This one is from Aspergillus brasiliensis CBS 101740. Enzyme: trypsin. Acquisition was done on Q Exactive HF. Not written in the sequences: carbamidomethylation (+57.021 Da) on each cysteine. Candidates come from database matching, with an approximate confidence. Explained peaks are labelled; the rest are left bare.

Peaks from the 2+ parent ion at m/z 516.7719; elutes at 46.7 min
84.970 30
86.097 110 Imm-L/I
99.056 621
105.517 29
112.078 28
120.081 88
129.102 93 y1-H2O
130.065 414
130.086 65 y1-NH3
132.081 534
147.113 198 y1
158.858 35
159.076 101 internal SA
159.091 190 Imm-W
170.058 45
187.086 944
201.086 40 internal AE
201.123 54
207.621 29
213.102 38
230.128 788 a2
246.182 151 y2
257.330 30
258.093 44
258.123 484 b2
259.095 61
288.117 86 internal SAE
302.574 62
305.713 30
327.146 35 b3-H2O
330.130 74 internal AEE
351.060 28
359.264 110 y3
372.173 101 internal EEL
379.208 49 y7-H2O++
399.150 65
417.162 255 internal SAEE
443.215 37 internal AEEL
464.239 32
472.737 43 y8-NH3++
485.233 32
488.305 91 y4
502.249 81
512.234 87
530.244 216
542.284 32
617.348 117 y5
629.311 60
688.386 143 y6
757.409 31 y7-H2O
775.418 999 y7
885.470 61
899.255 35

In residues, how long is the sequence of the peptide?
Its length is 9 residues.

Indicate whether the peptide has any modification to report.
Nope.

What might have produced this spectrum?
AWSAEELVK (99%)

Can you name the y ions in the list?
y1, y2, y3, y4, y5, y6 and y7.

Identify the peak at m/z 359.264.
It is y3 at m/z 359.264: the last 3 residues (LVK), charge 1+.

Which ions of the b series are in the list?
b2.

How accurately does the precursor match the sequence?
Theory gives m/z 516.7717; the error is then +0.5 ppm.